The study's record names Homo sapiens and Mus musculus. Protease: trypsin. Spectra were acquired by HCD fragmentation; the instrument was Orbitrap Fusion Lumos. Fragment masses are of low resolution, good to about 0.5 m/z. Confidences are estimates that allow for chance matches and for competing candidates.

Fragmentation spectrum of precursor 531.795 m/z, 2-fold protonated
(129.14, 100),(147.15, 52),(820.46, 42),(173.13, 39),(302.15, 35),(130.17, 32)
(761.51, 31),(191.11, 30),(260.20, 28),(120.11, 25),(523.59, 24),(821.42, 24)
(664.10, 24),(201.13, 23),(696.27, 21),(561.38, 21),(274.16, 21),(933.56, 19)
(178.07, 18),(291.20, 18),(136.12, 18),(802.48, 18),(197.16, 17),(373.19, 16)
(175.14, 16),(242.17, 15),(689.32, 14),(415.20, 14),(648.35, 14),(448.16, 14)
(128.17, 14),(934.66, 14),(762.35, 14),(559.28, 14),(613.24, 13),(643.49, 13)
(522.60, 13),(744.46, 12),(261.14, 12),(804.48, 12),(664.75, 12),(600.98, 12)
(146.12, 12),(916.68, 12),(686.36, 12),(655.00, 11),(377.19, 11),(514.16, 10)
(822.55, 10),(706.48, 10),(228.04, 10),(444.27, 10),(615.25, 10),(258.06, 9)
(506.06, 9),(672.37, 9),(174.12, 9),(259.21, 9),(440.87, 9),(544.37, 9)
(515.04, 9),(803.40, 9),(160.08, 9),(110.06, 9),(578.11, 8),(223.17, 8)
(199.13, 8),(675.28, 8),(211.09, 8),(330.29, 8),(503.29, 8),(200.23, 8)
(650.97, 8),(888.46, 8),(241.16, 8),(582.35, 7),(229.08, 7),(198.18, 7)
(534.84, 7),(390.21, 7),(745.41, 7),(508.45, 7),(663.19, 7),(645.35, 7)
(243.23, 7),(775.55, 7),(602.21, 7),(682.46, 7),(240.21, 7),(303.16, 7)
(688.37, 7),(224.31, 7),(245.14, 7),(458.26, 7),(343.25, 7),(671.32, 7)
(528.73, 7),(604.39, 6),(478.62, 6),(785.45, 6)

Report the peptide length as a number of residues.
The peptide is 9 residues long.

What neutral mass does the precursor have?
1061.575 Da, from (m/z − 1.00728) × 2.

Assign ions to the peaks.
y1+ +K at 147.15 | y2+ +I at 260.20 | y5+ +QPY at 648.35 | y6+ +L at 761.51 | y8+ +TA at 933.56 | b3+ +(+42.01)-STA at 302.15 | b4+ +L at 415.20 | y1-H2O+ at 129.14 | y2-H2O+ at 242.17 | y4-NH3+ at 503.29 | y6-NH3+ at 744.46 | b7-H2O+ at 785.45 | a3+ at 274.16 | a8+ at 888.46 | imm. Y at 136.12 | y6-NH3+ M+1 at 745.41 | y6+ M+1 at 762.35 | y8+ M+1 at 934.66

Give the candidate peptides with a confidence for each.
(+42.01)-STALQPYIK, probable, 85%

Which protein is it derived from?
Rho GTPase-activating protein 35 (ARHGAP35, Q9NRY4, Homo sapiens), residues 110 to 118 (not unique: other genes encoding it, 1).

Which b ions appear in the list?
b3 and b4.